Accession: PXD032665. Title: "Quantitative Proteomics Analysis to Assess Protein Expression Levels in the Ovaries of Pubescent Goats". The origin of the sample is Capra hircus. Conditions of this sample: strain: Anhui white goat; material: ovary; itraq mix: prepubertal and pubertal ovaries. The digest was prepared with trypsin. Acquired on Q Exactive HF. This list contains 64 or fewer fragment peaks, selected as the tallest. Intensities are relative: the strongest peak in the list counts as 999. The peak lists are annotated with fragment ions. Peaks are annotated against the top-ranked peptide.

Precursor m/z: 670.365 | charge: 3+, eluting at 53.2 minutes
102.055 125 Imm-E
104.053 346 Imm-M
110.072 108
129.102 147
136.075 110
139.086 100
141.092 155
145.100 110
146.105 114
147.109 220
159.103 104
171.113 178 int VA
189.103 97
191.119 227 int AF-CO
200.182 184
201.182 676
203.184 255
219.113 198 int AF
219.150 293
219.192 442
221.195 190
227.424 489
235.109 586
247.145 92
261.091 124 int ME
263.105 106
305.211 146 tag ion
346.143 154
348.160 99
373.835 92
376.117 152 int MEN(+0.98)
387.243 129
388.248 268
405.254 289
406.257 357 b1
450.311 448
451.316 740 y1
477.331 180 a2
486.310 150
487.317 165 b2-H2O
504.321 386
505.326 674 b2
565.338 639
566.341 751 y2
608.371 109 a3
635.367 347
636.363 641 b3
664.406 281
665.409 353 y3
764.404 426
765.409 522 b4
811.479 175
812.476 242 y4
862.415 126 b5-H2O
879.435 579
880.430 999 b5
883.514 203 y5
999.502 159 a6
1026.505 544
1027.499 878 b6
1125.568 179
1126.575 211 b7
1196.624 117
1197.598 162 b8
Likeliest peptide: (+304.21)-TVMEN(+0.98)FVAFVDK(+304.21), very strong
Modified residues: an iTRAQ 8-plex tag on the N-terminus, deamidation on N5 and an iTRAQ 8-plex tag on K12
Chemical formula: C78[13C]14H145N19[15N]2O26S
Explained intensity: 48%
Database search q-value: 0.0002
Neutral mass: 2008.073 Da
Residues whose order the peaks leave open: none